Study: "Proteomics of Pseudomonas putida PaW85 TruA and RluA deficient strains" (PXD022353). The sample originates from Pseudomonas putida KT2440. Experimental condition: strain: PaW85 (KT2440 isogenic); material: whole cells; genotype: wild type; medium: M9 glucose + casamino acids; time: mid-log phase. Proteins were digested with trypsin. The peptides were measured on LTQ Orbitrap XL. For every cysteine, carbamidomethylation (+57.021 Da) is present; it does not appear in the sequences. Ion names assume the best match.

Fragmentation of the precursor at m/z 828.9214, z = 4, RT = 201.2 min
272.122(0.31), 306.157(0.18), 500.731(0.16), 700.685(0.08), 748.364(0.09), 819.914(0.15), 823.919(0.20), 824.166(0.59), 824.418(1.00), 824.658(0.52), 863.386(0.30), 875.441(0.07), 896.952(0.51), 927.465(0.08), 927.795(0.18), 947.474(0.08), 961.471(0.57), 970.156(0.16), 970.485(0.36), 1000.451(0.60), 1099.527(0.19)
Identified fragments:
mz,ion
306.157,y2 +MR
748.364,y6
863.386,y7 +D
1000.451,y8 +H
500.731,y8++
1099.527,y9 +V
272.122,b3-H2O
824.418,prec-H2O++++
824.658,prec-NH3++++
Sequence: STTLKEASDLSNKEGTLSHTLVHDALEEMR
Est. probability: 60%